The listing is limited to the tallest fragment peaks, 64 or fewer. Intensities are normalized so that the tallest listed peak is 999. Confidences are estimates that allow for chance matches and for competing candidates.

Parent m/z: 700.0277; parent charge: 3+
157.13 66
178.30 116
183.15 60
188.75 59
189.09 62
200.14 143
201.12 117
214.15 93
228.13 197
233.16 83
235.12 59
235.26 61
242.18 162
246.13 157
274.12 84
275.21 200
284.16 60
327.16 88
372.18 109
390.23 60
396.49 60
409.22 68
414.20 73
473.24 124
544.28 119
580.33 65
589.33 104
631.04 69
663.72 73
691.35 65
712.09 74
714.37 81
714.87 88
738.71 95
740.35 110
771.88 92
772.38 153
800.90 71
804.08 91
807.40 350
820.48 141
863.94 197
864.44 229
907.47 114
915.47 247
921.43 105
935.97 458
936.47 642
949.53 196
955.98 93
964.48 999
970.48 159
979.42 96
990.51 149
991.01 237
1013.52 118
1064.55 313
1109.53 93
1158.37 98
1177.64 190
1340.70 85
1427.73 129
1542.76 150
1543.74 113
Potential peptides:
* (+57.02)-LGGSLADSYLDEGFLLDKK: 0.60
Explained peaks:
| m/z | ion |
|---|---|
| 964.48 | y18++ |
| 936.47 | y17++ isotope |
| 935.97 | y17++ |
| 807.40 | y14++ |
| 1064.55 | y9 |
| 864.44 | y15++ isotope |
| 275.21 | y2 |
| 228.13 | b2 |
| 863.94 | y15++ |
| 949.53 | y8 |
| 1177.64 | y10 |
| 772.38 | y13++ isotope |
| 1542.76 | y13 |
| 200.14 | a2 |
| 820.48 | y7 |
| 1427.73 | y12 |
| 201.12 | int SL |
| 907.47 | y16++ |
| 740.35 | b8-H2O |
| 372.18 | b4 |
| 921.43 | b9 |
| 589.33 | y10++ |
| 771.88 | y13++ |
| 1340.70 | y11 |
| 714.37 | y12++ |
| 390.23 | y3 |

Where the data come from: Sample origin: Homo sapiens. Digestion of the proteins employed trypsin. Recorded with HCD fragmentation (instrument: Orbitrap Fusion Lumos).